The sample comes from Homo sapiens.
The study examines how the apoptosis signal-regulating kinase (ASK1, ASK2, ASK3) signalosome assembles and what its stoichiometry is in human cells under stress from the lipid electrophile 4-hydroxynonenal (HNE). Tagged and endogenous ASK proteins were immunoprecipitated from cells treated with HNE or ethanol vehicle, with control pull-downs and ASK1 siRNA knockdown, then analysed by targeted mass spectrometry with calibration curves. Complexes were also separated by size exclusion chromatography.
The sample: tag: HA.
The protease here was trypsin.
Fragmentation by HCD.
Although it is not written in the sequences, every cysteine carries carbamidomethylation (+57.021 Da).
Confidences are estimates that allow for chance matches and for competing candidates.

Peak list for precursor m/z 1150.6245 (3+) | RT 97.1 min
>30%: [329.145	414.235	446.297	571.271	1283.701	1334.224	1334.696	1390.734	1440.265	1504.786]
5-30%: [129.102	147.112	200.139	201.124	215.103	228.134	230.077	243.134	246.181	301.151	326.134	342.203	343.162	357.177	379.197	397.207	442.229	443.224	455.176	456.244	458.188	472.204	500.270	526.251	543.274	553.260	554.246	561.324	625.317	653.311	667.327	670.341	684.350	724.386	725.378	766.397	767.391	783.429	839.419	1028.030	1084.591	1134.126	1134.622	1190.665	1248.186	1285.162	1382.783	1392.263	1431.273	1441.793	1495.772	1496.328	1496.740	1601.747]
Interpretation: VDNIEVLTADIVINLLLSYRDIQDYDSIVK [99%]
Modifications: none; Calculated monoisotopic mass: 3448.8341 Da; Backbone bonds with an ion: 18 of 29; Protein match: Mitogen-activated protein kinase kinase kinase 5 (MAP3K5, Q99683); Neutral mass: 3448.852 Da; Stretches of unproven order: V1-D2, N14-Q23, S27-I28
Peak identities: y1 = 147.11, y2 = 246.18, y4 = 446.30, y5 = 561.32, y6 = 724.39, y7 = 839.42, y17++ = 1028.03, y18++ = 1084.59, y19++ = 1134.13, y20++ = 1190.67, y21++ = 1248.19, y22++ = 1283.70, y23++ = 1334.22, y24++ = 1390.73, y25++ = 1440.27, y26++ = 1504.79, b2 = 215.10, b3 = 329.15, b4 = 442.23, b5 = 571.27, b6 = 670.34, b7 = 783.43, y1-H2O = 129.10, y12-H2O = 1496.74, y25-H2O++ = 1431.27, y26-NH3++ = 1496.33, b5-H2O = 553.26, b5-NH3 = 554.25, b6-NH3 = 653.31, b7-NH3 = 766.40, a3 = 301.15, a4 = 414.24, a5 = 543.27, internal NI-CO = 200.14, internal LS = 201.12, internal NI = 228.13, internal DN = 230.08, internal IE = 243.13, internal IEV = 342.20, internal DNI = 343.16, internal NIE = 357.18, internal NIEV = 456.24, internal DNIE = 472.20, y19++ isotope = 1134.62